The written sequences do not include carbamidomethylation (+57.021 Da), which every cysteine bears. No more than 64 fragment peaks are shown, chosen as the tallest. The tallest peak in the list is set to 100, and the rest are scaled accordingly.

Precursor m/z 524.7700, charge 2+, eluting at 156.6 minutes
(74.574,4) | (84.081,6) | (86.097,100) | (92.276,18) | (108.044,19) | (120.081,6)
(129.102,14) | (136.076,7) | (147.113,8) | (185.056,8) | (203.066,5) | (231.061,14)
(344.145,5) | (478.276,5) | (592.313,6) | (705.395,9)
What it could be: {"DDLLNSLMK": "almost certain"}
Mods: none
Precursor mass error: -1.5 ppm
Share of listed intensity explained: 71%
Precursor neutral mass: 1047.525 Da
Order taken from the database: N5-M8
Peak labels:
m/z 84.081: imm(K-NH3)
m/z 86.097: imm(L/I)
m/z 129.102: y1-H2O+
m/z 147.113: y1+
m/z 203.066: a2+
m/z 231.061: b2+
m/z 344.145: b3+
m/z 592.313: y5+
m/z 705.395: y6+

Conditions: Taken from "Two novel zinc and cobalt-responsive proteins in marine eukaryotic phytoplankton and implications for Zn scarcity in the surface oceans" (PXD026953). Experimental condition: organism: Thalassiosira pseudonana; strain: CCMP1335; material: whole cells; treatment: zinc added (no cobalt); time: log phase; medium: EDTA-buffered trace metal seawater medium. Digested with trypsin. Acquired on Q Exactive.